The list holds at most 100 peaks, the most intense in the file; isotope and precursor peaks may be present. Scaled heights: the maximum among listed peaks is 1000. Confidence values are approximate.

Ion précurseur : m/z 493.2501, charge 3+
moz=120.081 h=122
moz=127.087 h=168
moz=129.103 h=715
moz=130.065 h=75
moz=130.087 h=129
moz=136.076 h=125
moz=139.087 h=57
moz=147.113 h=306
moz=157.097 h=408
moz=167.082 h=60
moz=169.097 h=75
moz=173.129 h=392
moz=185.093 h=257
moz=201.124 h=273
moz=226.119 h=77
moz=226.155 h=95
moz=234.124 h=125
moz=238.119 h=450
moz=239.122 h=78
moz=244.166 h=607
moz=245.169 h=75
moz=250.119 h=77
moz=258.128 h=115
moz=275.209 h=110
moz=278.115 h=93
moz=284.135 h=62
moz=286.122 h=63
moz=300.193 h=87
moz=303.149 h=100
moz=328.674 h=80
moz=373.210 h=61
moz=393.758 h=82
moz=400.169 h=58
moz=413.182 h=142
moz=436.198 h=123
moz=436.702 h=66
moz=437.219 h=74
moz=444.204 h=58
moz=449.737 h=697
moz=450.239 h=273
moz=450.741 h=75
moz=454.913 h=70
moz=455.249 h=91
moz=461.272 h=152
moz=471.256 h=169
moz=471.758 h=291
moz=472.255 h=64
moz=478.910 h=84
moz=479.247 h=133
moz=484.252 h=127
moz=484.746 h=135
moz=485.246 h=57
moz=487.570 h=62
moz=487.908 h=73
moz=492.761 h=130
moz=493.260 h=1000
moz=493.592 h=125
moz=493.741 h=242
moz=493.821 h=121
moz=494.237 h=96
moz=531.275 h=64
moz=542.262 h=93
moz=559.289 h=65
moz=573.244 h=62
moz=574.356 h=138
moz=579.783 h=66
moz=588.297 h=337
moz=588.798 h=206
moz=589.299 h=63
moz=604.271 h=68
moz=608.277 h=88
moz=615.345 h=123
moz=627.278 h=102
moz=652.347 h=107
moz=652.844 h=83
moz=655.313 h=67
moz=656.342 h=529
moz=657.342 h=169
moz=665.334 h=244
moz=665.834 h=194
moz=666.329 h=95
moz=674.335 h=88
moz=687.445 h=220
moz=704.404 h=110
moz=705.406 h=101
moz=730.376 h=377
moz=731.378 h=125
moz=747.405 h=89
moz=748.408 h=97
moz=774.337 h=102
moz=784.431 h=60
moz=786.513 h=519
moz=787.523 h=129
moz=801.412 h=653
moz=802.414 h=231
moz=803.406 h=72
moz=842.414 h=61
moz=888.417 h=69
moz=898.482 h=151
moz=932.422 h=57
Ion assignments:
- 147.11: y1 +K
- 244.17: y2 +P
- 373.21: y3 +E
- 559.29: y4 +W
- 656.34: y5 +P
- 328.67: y5^2
- 784.43: y6 +K
- 898.48: y7 +N
- 531.28: y8^2 +Y
- 588.30: y9^2 +N
- 303.15: b2 +MK[+43.0058]
- 129.10: y1-H2O
- 130.09: y1-NH3
- 226.16: y2-H2O
- 542.26: y4-NH3
- 579.78: y9-NH3^2
- 665.33: y10-NH3^2
- 286.12: b2-NH3
- 400.17: b3-NH3
- 487.57: precursor-NH3^3
- 413.18: internal-PWE
- 136.08: Imm-Y
- 245.17: y2 13C
- 487.91: precursor-NH3^3 13C
- 588.80: y9^2 13C
- 589.30: y9^2 13C2
- 657.34: y5 13C
- 665.83: y10-NH3^2 13C
ID: MK[+43.0058]NYNKPWEPK
Est. probability: 60%
Close rivals: [+43.0058]-MKNYNKPWEPK (30%)
These differ only in where the modification sits.
Organism: Homo sapiens
Precursor neutral mass: 1476.728 Da

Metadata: The material is from Homo sapiens. Proteomic analysis of colon biopsy tissue from ulcerative colitis patients, comparing responders and non-responders to infliximab, and severe versus mild disease without infliximab history. The aim is to identify candidate drug targets and predictors of non-response to infliximab. Recorded for this sample: material: colon biopsy tissue; clinical group: severe ulcerative colitis; treatment: none (no infliximab history). The peptides result from digestion with trypsin. Instrument used: Orbitrap Exploris 480. Fragmentation used: HCD.